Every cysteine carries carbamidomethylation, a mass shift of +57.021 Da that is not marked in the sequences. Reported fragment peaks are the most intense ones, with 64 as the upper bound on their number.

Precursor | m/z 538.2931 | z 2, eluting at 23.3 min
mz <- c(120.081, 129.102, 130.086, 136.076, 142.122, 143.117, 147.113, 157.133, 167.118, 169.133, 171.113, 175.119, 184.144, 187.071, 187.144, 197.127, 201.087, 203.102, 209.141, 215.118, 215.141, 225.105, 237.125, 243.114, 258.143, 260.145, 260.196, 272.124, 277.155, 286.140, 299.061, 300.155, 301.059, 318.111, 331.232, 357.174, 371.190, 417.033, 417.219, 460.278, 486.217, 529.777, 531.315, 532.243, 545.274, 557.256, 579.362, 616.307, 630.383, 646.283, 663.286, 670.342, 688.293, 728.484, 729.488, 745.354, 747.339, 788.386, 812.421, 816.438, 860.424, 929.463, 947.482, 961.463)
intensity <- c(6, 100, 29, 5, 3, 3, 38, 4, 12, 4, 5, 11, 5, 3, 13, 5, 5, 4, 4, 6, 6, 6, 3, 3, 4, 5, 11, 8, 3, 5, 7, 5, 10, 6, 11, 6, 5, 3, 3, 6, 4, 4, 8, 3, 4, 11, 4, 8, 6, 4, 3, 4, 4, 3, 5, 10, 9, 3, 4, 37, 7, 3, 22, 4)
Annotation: 129.102: y1-H2O; 130.086: y1-NH3; 147.113: y1; 243.114: b2-NH3; 260.145: b2; 260.196: y2; 272.124: internal AEA; 286.140: internal GEV; 300.155: internal EVA; 318.111: internal MGE; 331.232: y3; 357.174: internal GEVA; 371.190: internal VAEA; 460.278: y4; 529.777: precursor-NH3²⁺; 531.315: y5; 545.274: b5; 616.307: b6; 630.383: y6; 745.354: b7; 816.438: y8; 929.463: b9; 947.482: y9
Hits:
  KMGEVAEAIK [confident, 99%]
Elemental formula: C46H82N12O15S
Monoisotopic mass: 1074.5743 Da
Intensity explained: 61%
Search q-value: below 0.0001
From protein: Tetratricopeptide repeat protein 21B (Ttc21b, Q0HA38)
Organism: Mus musculus
Residues the ladder does not order: G3-E4

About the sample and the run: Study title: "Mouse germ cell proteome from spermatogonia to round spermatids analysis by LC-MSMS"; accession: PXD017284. Organism: Mus musculus. Digestion was done with trypsin. Fragmentation by HCD; spectra measured on Q Exactive HF.